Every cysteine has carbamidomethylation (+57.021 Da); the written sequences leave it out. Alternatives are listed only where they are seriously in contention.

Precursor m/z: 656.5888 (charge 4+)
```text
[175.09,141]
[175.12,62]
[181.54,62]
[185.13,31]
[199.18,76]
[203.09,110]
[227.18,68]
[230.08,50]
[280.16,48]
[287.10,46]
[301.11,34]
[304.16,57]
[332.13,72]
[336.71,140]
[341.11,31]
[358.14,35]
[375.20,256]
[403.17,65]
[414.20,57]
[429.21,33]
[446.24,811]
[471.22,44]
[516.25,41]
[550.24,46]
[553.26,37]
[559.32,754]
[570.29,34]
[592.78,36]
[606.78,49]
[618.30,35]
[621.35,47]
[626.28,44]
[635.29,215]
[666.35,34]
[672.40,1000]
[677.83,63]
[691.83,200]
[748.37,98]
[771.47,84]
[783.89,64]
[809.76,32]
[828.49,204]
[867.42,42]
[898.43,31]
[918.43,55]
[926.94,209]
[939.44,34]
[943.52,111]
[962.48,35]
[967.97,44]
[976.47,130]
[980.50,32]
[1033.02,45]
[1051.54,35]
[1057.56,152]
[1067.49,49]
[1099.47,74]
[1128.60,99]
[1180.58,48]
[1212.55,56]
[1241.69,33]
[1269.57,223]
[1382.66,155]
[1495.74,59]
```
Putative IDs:
#1 AMEAIGHAGTCLGILANDGVLLAAER: 0.99
Error: +0.1 ppm
Matched intensity: 91%
Protein: Proteasome subunit alpha type-4 (PSMA4, P25789)
Measured neutral mass: 2622.326 Da
Termini: one end was not made by the enzyme
Matched peaks: 175.12 [y1 +R] | 304.16 [y2 +E] | 375.20 [y3 +A] | 446.24 [y4 +A] | 559.32 [y5 +L] | 280.16 [y5^2] | 672.40 [y6 +L] | 336.71 [y6^2] | 771.47 [y7 +V] | 828.49 [y8 +G] | 943.52 [y9 +D] | 1057.56 [y10 +N] | 1128.60 [y11 +A] | 1241.69 [y12 +L] | 621.35 [y12^2] | 203.09 [b2 +AM] | 332.13 [b3 +E] | 403.17 [b4 +A] | 516.25 [b5 +I] | 939.44 [b10] | 1099.47 [b11 +C] | 550.24 [b11^2] | 1212.55 [b12 +L] | 606.78 [b12^2] | 1269.57 [b13 +G] | 635.29 [b13^2] | 1382.66 [b14 +I] | 691.83 [b14^2] | 1495.74 [b15 +L] | 748.37 [b15^2] | 783.89 [b16^2 +A] | 898.43 [b18^2 +ND] | 926.94 [b19^2 +G] | 976.47 [b20^2 +V] | 1033.02 [b21^2 +L] | 429.21 [y4-NH3] | 626.28 [b13-H2O^2] | 918.43 [b19-NH3^2] | 967.97 [b20-NH3^2] | 175.09 [a2] | 185.13 [int(AI)] | 199.18 [int(IL-CO)] | 227.18 [int(IL)] | 230.08 [int(ND)] | 287.10 [int(NDG)] | 301.11 [int(AND)] | 358.14 [int(ANDG)] | 414.20 [int(LAND)]

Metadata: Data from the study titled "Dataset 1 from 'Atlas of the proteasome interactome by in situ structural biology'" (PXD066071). Organism of origin: Homo sapiens. In situ photo-crosslinking (SDA, UV) of HCT116 cells with a tagged proteasome subunit, followed by pull-down and crosslinking mass spectrometry to map proteasome interactions. These runs are size-exclusion fractions of enriched crosslinked peptides from the 26S proteasome, measured with a BoxCar method. Recorded for this sample: treatment: in situ SDA crosslinking with UV; fraction: SEC fraction 5. Proteolysis was carried out with trypsin. Analysis was carried out on Orbitrap Eclipse.